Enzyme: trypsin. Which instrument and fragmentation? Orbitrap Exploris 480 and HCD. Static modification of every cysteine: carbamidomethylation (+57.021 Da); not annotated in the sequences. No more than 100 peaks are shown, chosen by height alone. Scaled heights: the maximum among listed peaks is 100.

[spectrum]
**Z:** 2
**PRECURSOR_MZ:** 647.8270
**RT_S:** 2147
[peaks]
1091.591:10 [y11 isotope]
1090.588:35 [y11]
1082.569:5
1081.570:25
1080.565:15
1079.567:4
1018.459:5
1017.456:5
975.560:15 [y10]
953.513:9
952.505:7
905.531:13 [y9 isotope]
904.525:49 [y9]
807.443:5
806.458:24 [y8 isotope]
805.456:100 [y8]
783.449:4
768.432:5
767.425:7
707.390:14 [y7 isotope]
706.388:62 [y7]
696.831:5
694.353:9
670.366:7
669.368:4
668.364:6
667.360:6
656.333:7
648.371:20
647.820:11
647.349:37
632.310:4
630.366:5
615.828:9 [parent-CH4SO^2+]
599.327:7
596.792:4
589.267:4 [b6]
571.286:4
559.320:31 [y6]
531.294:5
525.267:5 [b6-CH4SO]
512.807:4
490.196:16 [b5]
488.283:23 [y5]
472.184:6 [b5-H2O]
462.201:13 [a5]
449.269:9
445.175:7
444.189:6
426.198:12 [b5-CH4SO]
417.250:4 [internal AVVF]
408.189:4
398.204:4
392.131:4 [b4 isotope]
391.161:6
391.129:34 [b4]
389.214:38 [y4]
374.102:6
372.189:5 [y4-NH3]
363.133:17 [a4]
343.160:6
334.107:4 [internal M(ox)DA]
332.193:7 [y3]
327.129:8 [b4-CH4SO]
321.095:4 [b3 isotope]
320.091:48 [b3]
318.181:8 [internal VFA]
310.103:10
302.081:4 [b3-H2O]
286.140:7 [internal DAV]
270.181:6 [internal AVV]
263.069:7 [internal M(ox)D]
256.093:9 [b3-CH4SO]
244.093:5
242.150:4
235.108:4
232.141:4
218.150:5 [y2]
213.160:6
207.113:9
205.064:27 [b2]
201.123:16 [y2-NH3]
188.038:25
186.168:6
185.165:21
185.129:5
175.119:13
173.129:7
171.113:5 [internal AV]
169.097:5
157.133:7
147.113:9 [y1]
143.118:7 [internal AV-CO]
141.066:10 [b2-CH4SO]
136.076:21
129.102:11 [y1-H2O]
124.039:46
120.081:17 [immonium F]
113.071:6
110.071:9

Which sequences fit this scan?
GM(ox)DAVVFAVGNAK (0.99)

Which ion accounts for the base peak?
m/z 805.456 is identified as y8, representing the last 8 residues (VFAVGNAK), charge 1+.

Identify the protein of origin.
4-hydroxyphenylpyruvate dioxygenase (hppD, A0ABY3H4I8, Streptomyces albidoflavus), residues 28 to 40.

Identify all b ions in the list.
b2, b3, b4, b5 and b6.